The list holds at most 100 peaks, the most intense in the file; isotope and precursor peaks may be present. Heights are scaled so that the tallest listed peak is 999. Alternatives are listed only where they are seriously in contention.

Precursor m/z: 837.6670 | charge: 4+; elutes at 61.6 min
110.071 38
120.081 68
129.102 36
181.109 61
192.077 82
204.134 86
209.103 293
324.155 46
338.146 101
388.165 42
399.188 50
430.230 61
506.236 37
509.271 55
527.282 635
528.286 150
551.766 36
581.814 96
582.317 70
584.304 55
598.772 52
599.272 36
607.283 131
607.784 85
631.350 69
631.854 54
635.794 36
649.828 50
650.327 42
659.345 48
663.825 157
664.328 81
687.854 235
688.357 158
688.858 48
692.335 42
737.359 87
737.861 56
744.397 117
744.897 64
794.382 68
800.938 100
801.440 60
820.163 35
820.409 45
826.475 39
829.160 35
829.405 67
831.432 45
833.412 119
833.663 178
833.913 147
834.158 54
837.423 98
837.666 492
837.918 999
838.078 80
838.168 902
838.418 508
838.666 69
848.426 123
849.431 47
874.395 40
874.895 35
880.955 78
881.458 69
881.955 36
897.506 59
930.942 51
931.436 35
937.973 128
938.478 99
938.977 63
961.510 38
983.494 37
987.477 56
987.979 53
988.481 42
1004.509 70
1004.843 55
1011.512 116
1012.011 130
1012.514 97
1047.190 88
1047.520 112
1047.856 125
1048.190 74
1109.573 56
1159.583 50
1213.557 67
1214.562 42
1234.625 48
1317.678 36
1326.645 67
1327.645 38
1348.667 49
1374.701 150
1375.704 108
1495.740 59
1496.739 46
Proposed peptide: AHESVNKDFGQIFNC[Carbamidomethyl]LLPDAH[Carbamidomethyl]ASLVPPEGK [high]
Elemental formula: C148H227N41O46S | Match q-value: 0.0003 | Protein: Mitotic chromosome and X-chromosome-associated protein mix-1 (mix-1, Q09591) | Species: Caenorhabditis elegans | Precursor neutral mass: 3346.639 Da | Residues the ladder does not order: A1-H2, S4-Q11, P18-D19, A20-H21, S23-V25, P27-E28, G29-K30
Peak assignments: 204.134 (y2); 430.230 (y4); 527.282 (y5); 826.475 (y8); 897.506 (y9); 581.814 (y11++); 1374.701 (y13); 687.854 (y13++); 744.397 (y14++); 800.938 (y15++); 880.955 (y16++); 937.973 (y17++); 1011.512 (y18++); 1047.190 (y28+++); 209.103 (b2); 338.146 (b3); 1213.557 (b11); 607.283 (b11++); 1326.645 (b12); 663.825 (b12++); 737.359 (b13++); 794.382 (b14++); 874.395 (b15++); 930.942 (b16++); 987.477 (b17++); 129.102 (y1-H2O); 509.271 (y5-H2O); 506.236 (b5-H2O); 598.772 (b11-NH3++); 181.109 (a2); 833.412 (p-NH3++++); 837.666 (p++++); 324.155 (internal-PPE); 388.165 (internal-NC[Carbamidomethyl]L); 110.071 (immonium H); 120.081 (immonium F); 528.286 (y5 isotope); 582.317 (y11++ isotope); 599.272 (b11-NH3++ isotope); 607.784 (b11++ isotope); 664.328 (b12++ isotope); 688.357 (y13++ isotope); 688.858 (y13++ 2nd isotope); 737.861 (b13++ isotope); 744.897 (y14++ isotope); 801.440 (y15++ isotope); 833.663 (p-NH3++++ isotope); 833.913 (p-NH3++++ 2nd isotope); 834.158 (p-NH3++++ 3rd isotope); 837.918 (p++++ isotope); 838.168 (p++++ 2nd isotope); 838.418 (p++++ 3rd isotope); 874.895 (b15++ isotope); 881.458 (y16++ isotope); 881.955 (y16++ 2nd isotope); 938.478 (y17++ isotope); 938.977 (y17++ 2nd isotope); 987.979 (b17++ isotope); 988.481 (b17++ 2nd isotope); 1012.011 (y18++ isotope); 1012.514 (y18++ 2nd isotope); 1047.520 (y28+++ isotope); 1047.856 (y28+++ 2nd isotope); 1048.190 (y28+++ 3rd isotope); 1214.562 (b11 isotope); 1327.645 (b12 isotope); 1375.704 (y13 isotope)

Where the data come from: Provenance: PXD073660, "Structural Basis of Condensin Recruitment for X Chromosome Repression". organism=Caenorhabditis elegans. The study asks how the C. elegans dosage compensation condensin IDC is recruited to the X chromosomes and identifies SDC-3 as an adaptor binding the DPY-27 elbow. Purified recombinant condensin IDC subcomplexes and SDC-3 fragments were cross-linked with BS3 and analysed by cross-linking mass spectrometry to support cryo-EM structural modelling. Recombinant proteins cross-linked with 0.5 mM BS3, cross-linked bands excised from SDS-PAGE, in-gel trypsin digest; Vanquish Neo with 50 cm µPAC Neo column, 60 min gradient; Orbitrap Ascend DDA, stepped HCD. Sample details: treatment: BS3 cross-linking; dose: 0.5 mM BS3; extract: in-gel trypsin digest of cross-linked bands. Protein cleavage by trypsin. Data acquired on Orbitrap Ascend.